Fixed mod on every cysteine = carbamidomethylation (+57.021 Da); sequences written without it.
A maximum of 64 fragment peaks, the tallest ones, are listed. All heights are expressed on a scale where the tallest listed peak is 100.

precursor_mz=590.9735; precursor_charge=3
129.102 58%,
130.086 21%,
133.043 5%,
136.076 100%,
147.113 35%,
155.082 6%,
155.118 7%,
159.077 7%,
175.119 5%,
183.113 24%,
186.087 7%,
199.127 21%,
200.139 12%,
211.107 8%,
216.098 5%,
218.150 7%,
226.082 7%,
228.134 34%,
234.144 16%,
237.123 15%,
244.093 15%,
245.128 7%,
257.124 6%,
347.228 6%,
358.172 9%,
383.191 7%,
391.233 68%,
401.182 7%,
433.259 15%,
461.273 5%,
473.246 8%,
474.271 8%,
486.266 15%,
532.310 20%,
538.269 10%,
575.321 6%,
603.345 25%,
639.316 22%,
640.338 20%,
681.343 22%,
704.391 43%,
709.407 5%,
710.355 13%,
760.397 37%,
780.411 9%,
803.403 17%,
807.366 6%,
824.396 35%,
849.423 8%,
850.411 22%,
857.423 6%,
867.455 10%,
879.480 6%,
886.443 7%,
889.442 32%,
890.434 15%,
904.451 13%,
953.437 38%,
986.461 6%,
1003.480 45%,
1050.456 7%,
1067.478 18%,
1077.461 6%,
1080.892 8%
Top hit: KTGQAPGYTYTAANISK
Confidence: 99%
Not ruled out: nothing close
PTMs: none | Theoretical neutral mass: 1769.8948 Da | Bond coverage: 11 of 16 | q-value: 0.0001 | Residues the ladder does not order: K1-A5, P6-G7
Peak assignments: 129.102 -> y1-H2O, 130.086 -> y1-NH3, 136.076 -> Imm-Y, 147.113 -> y1, 234.144 -> y2, 257.124 -> int. GQA, 347.228 -> y3, 358.172 -> int. TGQA, 461.273 -> y4, 486.266 -> b5, 532.310 -> y5, 603.345 -> y6, 640.338 -> b7, 704.391 -> y7, 803.403 -> b8, 867.455 -> y8, 886.443 -> b9-H2O, 904.451 -> b9
Apparently also in the isolation window: INENATM[Oxidation]PFK, 2+, precursor 590.79. Ions: 228.134 -> b2, 391.233 -> y3, 538.269 -> y4, 639.316 -> y5, 710.355 -> y6, 824.396 -> y7, 953.437 -> y8, 1067.478 -> y9

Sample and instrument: Taxonomy: Schistosoma mansoni. Sample conditions: material: esophageal fragment; time: adult, 45 days after mouse infection. The peptides come from proteins digested with trypsin.